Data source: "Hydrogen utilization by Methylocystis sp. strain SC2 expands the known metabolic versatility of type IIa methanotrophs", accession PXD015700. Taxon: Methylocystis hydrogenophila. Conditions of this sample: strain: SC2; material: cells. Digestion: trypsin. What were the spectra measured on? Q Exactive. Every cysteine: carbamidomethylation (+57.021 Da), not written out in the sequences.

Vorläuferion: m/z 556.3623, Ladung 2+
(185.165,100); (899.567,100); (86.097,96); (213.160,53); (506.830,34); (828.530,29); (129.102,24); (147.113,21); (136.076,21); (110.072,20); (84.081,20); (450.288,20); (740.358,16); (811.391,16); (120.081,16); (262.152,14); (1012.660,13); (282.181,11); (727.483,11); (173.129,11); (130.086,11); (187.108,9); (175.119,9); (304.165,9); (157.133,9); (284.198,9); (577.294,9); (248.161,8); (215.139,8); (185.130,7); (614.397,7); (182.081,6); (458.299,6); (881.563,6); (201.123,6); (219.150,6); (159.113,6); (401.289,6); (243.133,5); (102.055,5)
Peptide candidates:
* VLATLRPLTK - 99%
Share of listed intensity explained: 75%; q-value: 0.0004; Protein: UDP-N-acetylmuramoyl-L-alanyl-D-glutamate--2,6-diaminopimelate ligase (murE, A0A3G8M4P9); Position in protein: 354-363; Neutral mass: 1110.710 Da; Residues whose order the peaks leave open: P7-L8
Peak identities:
84.081	immonium K-NH3
86.097	immonium L/I
129.102	y1-H2O
130.086	y1-NH3
147.113	y1
157.133	int. LA-CO
185.130	int. LA
185.165	a2
213.160	b2
215.139	int. TL
248.161	y2
284.198	b3
450.288	y8(2+)
458.299	y4
506.830	y9(2+)
614.397	y5
727.483	y6
828.530	y7
881.563	y8-H2O
899.567	y8
1012.660	y9